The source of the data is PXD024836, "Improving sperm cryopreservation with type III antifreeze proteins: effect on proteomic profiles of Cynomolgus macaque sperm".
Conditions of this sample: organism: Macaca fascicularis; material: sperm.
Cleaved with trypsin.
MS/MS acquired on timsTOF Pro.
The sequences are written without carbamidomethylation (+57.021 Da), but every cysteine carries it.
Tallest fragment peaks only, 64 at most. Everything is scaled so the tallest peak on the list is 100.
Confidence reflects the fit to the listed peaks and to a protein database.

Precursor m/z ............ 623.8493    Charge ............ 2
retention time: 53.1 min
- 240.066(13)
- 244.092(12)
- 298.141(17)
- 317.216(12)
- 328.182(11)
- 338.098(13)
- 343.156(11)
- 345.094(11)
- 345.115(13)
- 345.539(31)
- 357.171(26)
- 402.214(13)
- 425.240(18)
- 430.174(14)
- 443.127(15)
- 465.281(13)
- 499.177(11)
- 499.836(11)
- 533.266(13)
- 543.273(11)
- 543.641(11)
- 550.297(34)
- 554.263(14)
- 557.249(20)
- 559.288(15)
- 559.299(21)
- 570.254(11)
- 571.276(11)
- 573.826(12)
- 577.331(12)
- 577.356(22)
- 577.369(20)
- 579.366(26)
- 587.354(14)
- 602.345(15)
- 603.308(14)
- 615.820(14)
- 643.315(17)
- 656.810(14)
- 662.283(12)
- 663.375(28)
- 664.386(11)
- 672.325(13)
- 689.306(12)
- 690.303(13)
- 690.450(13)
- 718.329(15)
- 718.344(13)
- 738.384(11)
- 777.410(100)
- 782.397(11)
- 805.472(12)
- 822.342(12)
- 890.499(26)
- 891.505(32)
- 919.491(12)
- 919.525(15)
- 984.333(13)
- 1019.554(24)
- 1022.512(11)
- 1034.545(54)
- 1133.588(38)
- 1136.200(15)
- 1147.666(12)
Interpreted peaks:
- 317.216: y(3)
- 328.182: b(3)
- 557.249: b(5)
- 577.369: y(5)
- 690.450: y(6)
- 805.472: y(7)
- 919.525: y(8)
- 1034.545: y(9)
Candidate peptides:
* IVDNDILFLGK - 90%
Modifications: none
Elemental formula: C58H95N13O17
Calculated monoisotopic mass: 1245.6969 Da
Error: -10.3 ppm
Intensity explained: 14%
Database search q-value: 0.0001
Order not shown by the fragments: I1-V2, L7-F8, L9-K11